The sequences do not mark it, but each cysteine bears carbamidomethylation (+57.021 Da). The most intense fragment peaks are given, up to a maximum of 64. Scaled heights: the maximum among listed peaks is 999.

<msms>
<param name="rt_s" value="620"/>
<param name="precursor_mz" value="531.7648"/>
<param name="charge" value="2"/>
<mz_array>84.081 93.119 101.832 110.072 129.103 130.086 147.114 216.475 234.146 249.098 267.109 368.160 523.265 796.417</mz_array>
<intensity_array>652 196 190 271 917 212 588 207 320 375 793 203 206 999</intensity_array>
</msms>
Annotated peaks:
m/z 147.114: y1
m/z 234.146: y2
m/z 796.417: y7
m/z 267.109: b2
m/z 368.160: b3
m/z 129.103: y1-H2O
m/z 130.086: y1-NH3
m/z 249.098: b2-H2O
m/z 84.081: imm(K-NH3)
m/z 110.072: imm(H)
Peptide: EHTGQLYSK
Confidence: 0.99
Alternatives: none in contention
Modifications: none
Formula: C46H71N13O16
Calculated mass: 1061.5142 Da
Explained intensity: 87%
Cleavages seen: 4 of 8
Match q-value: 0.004
Protein: Apolipoprotein B-100 (APOB, P04114)
Position in protein: 1922-1930
Species: Homo sapiens
Precursor neutral mass: 1061.515 Da
Order not fixed by the main ion series: E1-H2, G4-Y7

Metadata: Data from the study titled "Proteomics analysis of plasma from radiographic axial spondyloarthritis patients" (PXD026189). Sample species: Homo sapiens. Sample conditions: material: depleted plasma; treatment: adalimumab; clinical group: axial spondyloarthritis, responder. Cleaved with trypsin. The spectra were recorded on Q Exactive HF.